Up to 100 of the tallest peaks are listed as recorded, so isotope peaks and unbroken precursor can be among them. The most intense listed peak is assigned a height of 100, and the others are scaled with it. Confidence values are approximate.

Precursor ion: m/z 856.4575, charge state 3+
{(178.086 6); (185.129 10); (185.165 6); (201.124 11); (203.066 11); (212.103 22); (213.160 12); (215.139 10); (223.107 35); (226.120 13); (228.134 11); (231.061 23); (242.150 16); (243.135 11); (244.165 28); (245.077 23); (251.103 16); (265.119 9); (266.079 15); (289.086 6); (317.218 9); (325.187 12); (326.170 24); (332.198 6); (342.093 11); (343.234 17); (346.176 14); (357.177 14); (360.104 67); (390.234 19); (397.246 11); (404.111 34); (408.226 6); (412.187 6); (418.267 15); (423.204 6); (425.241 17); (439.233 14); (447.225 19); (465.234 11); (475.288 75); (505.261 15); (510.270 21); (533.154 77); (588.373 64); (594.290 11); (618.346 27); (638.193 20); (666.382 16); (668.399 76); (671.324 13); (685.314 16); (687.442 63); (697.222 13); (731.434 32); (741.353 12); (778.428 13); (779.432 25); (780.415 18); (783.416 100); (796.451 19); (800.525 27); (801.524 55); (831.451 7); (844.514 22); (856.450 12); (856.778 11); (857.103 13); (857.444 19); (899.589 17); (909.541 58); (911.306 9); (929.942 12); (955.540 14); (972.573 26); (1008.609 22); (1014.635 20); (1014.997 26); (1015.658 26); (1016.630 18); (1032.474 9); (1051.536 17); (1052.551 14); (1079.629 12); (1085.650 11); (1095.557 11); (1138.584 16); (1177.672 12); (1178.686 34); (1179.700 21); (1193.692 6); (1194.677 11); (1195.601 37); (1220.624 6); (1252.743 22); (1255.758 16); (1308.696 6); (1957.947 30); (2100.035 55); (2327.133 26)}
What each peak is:
| m/z | ion |
|---|---|
| 244.165 | y2 +PK |
| 343.234 | y3 +V |
| 668.399 | y6 +PLD |
| 796.451 | y7 +Q |
| 909.541 | y8 +I |
| 1008.609 | y9 +V |
| 1193.692 | y11 +NA |
| 251.103 | b2 +YS |
| 465.234 | b4 +IT |
| 779.432 | y7-NH3 |
| 346.176 | b3-H2O |
| 447.225 | b4-H2O |
| 1032.474 | b8-H2O |
| 223.107 | a2 |
Top candidate: YSITYFFQPNINAVIQPLDVPK, probability 90%
Formula: C123H183N27O33; Calculated mass: 2566.3472 Da; Share of listed intensity explained: 17%; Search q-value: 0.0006; Source protein: Fe2OG dioxygenase domain-containing protein (NEMVEDRAFT_v1g238327, A7RHL8); Location: 277-298; Species: Nematostella vectensis; Precursor neutral mass: 2566.351 Da; Stretches of unproven order: Y1-S2, I3-T4, Y5-I11, N12-A13, P17-D19, P21-K22

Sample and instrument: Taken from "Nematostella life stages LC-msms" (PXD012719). Source organism: Nematostella vectensis. Protein cleavage by trypsin. Source instrument: Q Exactive. Where isotope peaks gave a fragment's charge, it was converted to its singly charged m/z.